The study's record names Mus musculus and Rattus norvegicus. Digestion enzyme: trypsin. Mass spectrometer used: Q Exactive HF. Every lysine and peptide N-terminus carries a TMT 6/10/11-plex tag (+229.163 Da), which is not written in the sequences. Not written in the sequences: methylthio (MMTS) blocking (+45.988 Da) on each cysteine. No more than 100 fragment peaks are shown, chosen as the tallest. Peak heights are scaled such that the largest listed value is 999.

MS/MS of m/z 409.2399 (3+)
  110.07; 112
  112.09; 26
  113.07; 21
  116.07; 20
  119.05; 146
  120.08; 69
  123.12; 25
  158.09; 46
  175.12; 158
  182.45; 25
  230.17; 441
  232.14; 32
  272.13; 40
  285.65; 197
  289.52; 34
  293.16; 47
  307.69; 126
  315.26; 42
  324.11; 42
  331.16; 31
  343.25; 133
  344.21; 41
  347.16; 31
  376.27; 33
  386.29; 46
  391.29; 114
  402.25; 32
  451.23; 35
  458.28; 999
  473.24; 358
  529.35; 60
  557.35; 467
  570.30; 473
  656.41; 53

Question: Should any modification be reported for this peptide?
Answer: None to report.

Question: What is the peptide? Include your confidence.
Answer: {"LDVVPPSNR": 0.99}

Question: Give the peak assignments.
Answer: 112.09 -> imm(R-17), 158.09 -> y1-17, 175.12 -> y1, 230.17 -> whole tag, 272.13 -> y2-17, 285.65 -> y5^2+, 315.26 -> a1, 343.25 -> b1, 458.28 -> b2, 473.24 -> y4, 529.35 -> a3, 557.35 -> b3, 570.30 -> y5, 656.41 -> b4